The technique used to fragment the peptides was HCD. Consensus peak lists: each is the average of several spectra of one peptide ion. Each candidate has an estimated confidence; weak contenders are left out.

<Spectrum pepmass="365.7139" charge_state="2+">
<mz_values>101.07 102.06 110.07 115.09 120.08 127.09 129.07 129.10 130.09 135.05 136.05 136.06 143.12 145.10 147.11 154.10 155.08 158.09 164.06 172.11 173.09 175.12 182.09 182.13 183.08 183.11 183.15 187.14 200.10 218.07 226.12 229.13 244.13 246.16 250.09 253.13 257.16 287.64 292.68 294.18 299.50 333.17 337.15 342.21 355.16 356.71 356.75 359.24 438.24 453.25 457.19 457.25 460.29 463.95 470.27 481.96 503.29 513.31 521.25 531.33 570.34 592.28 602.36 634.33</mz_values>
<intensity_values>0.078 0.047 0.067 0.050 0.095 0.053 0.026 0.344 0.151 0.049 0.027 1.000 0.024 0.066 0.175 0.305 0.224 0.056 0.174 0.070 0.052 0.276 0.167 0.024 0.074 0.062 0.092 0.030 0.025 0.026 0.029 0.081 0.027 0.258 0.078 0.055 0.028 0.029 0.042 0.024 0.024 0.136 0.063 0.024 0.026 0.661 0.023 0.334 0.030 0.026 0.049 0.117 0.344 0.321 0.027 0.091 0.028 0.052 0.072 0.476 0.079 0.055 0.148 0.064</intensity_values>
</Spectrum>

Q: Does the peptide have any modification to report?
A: Negative.

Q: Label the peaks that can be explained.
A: a1 101.07, int(AT-CO) 145.10, int(AT-H2O) 155.08, y1-NH3 158.09, a2 172.11, int(AT) 173.09, y1 175.12, b2-H2O 182.09, b2-NH3 183.08, b2 200.10, int(AAT-H2O) 226.12, y2-NH3 229.13, int(AAT) 244.13, y2 246.16, b3-H2O 253.13, y5-H2O++ 257.16, y6-H2O++ 292.68, y3-NH3 342.21, b4-NH3 355.16, precursor-H2O++ 356.71, y3 359.24, y4 460.29, y5-H2O 513.31, y5 531.33, y6 602.36

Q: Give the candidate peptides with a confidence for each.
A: QAATLAR
Estimated confidence: 0.99
Alternatives: -